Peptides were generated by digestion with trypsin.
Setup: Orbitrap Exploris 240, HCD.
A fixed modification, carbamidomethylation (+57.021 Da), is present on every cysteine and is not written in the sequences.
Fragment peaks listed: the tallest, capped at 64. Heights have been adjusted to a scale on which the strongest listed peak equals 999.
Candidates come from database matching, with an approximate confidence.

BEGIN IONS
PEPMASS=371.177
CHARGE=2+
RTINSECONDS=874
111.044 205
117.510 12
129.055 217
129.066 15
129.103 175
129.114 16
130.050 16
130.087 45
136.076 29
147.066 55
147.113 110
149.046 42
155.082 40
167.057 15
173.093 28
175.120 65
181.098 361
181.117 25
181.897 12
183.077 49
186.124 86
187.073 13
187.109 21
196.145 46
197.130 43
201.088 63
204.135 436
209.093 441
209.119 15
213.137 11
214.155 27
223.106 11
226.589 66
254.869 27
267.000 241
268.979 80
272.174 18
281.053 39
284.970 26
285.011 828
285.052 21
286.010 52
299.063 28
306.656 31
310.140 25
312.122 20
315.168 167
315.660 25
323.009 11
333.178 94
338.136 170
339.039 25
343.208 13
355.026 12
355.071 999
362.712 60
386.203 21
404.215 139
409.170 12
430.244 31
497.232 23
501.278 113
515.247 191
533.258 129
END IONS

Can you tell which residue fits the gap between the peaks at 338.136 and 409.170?
Gap: 71.034 | Match: alanine (A) | Residue mass: 71.037

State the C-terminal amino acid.
Lysine (K)

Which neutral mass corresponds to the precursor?
A neutral mass of 740.339 Da follows from (m/z − 1.00728) × 2.

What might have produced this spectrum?
1) [Gln->pyro-Glu]-QPEAEGK [0.99]

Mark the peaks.
129.103 is y1-H2O; 130.087 is y1-NH3; 147.113 is y1; 181.098 is a2; 186.124 is y2-H2O; 187.109 is y2-NH3; 204.135 is y2; 209.093 is b2; 306.656 is y6-H2O²⁺; 310.140 is a3; 315.168 is y3-H2O; 315.660 is y6²⁺; 333.178 is y3; 338.136 is b3; 386.203 is y4-H2O; 404.215 is y4; 409.170 is b4; 515.247 is y5-H2O; 533.258 is y5

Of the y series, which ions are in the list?
y1, y2, y3, y4, y5 and y6.

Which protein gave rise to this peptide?
ATP synthase subunit c, chloroplastic (atpH, P56760), residues 42 to 48 (not unique: other genes encoding it, 3).

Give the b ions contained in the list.
b2, b3 and b4.